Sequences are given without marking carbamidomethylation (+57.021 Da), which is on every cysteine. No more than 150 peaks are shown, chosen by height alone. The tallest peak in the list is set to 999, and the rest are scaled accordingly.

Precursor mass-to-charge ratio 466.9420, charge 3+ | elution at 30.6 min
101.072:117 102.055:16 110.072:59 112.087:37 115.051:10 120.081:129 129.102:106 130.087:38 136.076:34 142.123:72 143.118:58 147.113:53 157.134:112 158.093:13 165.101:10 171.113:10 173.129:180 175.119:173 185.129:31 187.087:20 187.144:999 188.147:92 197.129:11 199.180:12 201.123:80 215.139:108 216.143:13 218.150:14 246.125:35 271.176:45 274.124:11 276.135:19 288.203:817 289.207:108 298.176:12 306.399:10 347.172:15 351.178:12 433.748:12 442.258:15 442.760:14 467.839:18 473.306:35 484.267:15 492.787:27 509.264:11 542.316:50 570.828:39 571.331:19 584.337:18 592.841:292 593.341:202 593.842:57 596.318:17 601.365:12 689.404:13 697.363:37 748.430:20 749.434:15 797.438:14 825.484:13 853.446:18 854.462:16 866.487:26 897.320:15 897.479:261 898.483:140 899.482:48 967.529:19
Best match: TITVTPNRIDLR
Reliability: secure
Alternatives: -
Precursor mass error: +3.6 ppm
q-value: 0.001
Neutral mass: 1397.804 Da
Identified fragments:
ion	m/z
Imm-R-NH3	112.09
y1-NH3	158.09
int. TV-CO	173.13
y1	175.12
a2	187.14
a2 isotope	188.15
b2-H2O	197.13
int. TV	201.12
b2	215.14
b2 isotope	216.14
y2-NH3	271.18
y2	288.20
y2 isotope	289.21
b3-H2O	298.18
b8^2+	442.26
b8^2+ isotope	442.76
y8-NH3^2+	484.27
y8^2+	492.79
y9^2+	542.32
y10^2+	592.84
y10^2+ isotope	593.34
y10^2+ 2nd isotope	593.84
int. PNRID	596.32
y8-NH3	967.53

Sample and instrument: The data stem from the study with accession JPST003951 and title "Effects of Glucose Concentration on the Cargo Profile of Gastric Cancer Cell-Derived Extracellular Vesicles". Biological source: Mus musculus. EVs isolated from conditioned media of GAN-KP cells; proteins analysed by LC-MS/MS on a Q Exactive and searched against SwissProt Mus musculus. Sample conditions: strain: GAN-KP gastric cancer cells; material: extracellular vesicles from conditioned medium. The digest was prepared with trypsin. Instrument used: Q Exactive.